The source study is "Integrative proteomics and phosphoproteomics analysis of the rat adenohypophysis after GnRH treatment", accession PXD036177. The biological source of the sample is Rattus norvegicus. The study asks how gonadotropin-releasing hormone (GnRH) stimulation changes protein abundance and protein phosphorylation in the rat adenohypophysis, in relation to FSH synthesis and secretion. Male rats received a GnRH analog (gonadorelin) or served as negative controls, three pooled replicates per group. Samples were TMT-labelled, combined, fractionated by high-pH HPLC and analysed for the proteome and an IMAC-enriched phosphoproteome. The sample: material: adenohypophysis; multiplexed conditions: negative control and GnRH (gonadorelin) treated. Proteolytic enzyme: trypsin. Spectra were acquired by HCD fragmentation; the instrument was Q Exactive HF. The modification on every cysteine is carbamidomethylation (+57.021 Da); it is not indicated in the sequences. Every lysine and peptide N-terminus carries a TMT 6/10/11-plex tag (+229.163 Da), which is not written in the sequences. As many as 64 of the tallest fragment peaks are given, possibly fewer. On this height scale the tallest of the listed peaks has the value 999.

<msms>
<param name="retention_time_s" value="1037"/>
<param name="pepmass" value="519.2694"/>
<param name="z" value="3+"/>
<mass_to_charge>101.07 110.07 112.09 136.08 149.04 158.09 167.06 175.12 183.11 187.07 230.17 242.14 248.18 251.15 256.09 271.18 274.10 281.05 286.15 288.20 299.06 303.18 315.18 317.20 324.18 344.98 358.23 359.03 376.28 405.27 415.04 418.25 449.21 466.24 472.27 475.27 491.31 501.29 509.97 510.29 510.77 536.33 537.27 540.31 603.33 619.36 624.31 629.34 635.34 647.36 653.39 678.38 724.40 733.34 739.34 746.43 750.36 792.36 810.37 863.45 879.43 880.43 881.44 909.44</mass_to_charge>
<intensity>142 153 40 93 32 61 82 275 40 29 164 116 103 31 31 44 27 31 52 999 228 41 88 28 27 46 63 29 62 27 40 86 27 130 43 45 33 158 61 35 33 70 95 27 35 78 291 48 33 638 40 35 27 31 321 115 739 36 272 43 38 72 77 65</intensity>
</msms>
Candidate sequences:
  STTQVADSAYQR 0.99
Elemental formula: C62[13C]4H107N18[15N]O24 | Monoisotopic mass: 1554.7841 Da | Mass error: +1.5 ppm | Explained intensity: 48% | Taxon: Rattus norvegicus | Observed mass: 1554.786 Da
Ion assignments: 175.12 = y1 +R, 303.18 = y2 +Q, 466.24 = y3 +Y, 537.27 = y4 +A, 624.31 = y5 +S, 739.34 = y6 +D, 810.37 = y7 +A, 909.44 = y8 +V, 317.20 = b1 +S, 418.25 = b2 +T, 647.36 = b4 +TQ, 746.43 = b5 +V, 158.09 = y1-NH3, 286.15 = y2-NH3, 449.21 = y3-NH3, 792.36 = y7-H2O, 501.29 = b3-H2O, 629.34 = b4-H2O, 491.31 = a3, 619.36 = a4, 187.07 = AD internal, 256.09 = ADS-H2O internal, 274.10 = ADS internal, 101.07 = imm(Q), 112.09 = imm(R-NH3), 136.08 = imm(Y), 230.17 = tag ion